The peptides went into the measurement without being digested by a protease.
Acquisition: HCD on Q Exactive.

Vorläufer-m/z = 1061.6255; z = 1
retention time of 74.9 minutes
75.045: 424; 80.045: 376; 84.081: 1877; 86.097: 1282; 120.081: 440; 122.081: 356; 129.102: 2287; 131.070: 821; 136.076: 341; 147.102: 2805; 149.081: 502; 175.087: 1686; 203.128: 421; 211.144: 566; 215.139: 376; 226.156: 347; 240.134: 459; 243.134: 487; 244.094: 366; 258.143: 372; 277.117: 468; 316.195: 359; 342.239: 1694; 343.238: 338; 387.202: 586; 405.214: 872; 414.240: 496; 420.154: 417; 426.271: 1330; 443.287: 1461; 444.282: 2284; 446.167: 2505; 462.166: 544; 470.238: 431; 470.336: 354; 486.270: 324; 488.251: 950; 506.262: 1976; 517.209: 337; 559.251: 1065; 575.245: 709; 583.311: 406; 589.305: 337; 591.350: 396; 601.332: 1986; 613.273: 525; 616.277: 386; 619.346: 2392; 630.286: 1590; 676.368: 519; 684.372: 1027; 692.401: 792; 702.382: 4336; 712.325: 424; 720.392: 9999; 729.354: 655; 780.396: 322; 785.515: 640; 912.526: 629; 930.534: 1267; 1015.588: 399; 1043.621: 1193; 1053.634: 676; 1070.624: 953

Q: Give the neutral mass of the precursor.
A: Using (m/z − 1.00728) × 1, the mass is 1060.618 Da.

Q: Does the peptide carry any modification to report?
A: No, none.

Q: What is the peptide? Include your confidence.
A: FEKTLTPII - 99%

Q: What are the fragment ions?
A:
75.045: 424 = ?; 80.045: 376 = ?; 84.081: 1877 = immonium K-NH3; 86.097: 1282 = immonium L/I; 120.081: 440 = immonium F; 122.081: 356 = ?; 129.102: 2287 = ?; 131.070: 821 = ?; 136.076: 341 = ?; 147.102: 2805 = ?; 149.081: 502 = ?; 175.087: 1686 = ?; 203.128: 421 = ?; 211.144: 566 = PI internal; 215.139: 376 = TL internal; 226.156: 347 = ?; 240.134: 459 = EK-H2O internal; 243.134: 487 = ?; 244.094: 366 = ?; 258.143: 372 = EK internal; 277.117: 468 = b2; 316.195: 359 = ?; 342.239: 1694 = y3; 343.238: 338 = ?; 387.202: 586 = ?; 405.214: 872 = b3; 414.240: 496 = ?; 420.154: 417 = ?; 426.271: 1330 = ?; 443.287: 1461 = y4; 444.282: 2284 = KTLT internal; 446.167: 2505 = ?; 462.166: 544 = ?; 470.238: 431 = ?; 470.336: 354 = ?; 486.270: 324 = ?; 488.251: 950 = b4-H2O; 506.262: 1976 = b4; 517.209: 337 = ?; 559.251: 1065 = ?; 575.245: 709 = ?; 583.311: 406 = ?; 589.305: 337 = ?; 591.350: 396 = a5; 601.332: 1986 = b5-H2O; 613.273: 525 = ?; 616.277: 386 = ?; 619.346: 2392 = b5; 630.286: 1590 = ?; 676.368: 519 = ?; 684.372: 1027 = ?; 692.401: 792 = a6; 702.382: 4336 = b6-H2O; 712.325: 424 = ?; 720.392: 9999 = b6; 729.354: 655 = ?; 780.396: 322 = ?; 785.515: 640 = y7; 912.526: 629 = b8-H2O; 930.534: 1267 = b8; 1015.588: 399 = ?; 1043.621: 1193 = precursor-H2O; 1053.634: 676 = ?; 1070.624: 953 = ?